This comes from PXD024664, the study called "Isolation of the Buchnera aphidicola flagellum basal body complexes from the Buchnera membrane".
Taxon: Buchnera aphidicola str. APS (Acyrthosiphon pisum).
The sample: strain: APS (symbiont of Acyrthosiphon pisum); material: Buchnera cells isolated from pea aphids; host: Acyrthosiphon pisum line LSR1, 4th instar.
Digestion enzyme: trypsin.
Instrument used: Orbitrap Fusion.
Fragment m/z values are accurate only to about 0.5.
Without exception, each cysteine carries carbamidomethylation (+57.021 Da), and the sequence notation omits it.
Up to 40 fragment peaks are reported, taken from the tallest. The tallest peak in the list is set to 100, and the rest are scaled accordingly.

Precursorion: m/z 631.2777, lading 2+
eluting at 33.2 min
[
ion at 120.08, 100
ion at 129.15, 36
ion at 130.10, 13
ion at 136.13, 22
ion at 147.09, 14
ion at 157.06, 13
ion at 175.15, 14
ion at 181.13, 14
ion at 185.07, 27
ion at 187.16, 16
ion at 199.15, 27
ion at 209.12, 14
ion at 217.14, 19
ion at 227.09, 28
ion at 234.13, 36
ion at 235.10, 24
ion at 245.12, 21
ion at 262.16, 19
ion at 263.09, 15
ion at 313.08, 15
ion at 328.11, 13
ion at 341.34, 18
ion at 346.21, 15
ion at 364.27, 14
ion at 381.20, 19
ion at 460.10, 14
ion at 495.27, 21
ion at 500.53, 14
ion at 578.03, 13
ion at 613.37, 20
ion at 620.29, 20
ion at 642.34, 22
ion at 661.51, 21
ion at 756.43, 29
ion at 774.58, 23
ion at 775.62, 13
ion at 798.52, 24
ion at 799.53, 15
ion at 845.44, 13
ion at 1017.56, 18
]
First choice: EDFNNFNFSK - 99%
Modified residues: none | Formula: C57H76N14O19 | Calculated monoisotopic mass: 1260.5411 Da | Mass error: -0.2 ppm | Protein match: PTS system mannitol-specific EIICBA component (mtlA, P57635) | Position in protein: 363-372 | Neutral mass: 1260.541 Da | Order not fixed by the main ion series: E1-D2, F3-N4
Fragment matches: 120.08 is Imm-F, 129.15 is y1-H2O, 147.09 is y1, 217.14 is a2 or y2-NH3, 227.09 is b2-H2O, 234.13 is y2, 245.12 is b2, 364.27 is a3 or y3-NH3, 381.20 is y3, 495.27 is y4, 620.29 is b5, 642.34 is y5, 756.43 is y6, 1017.56 is y8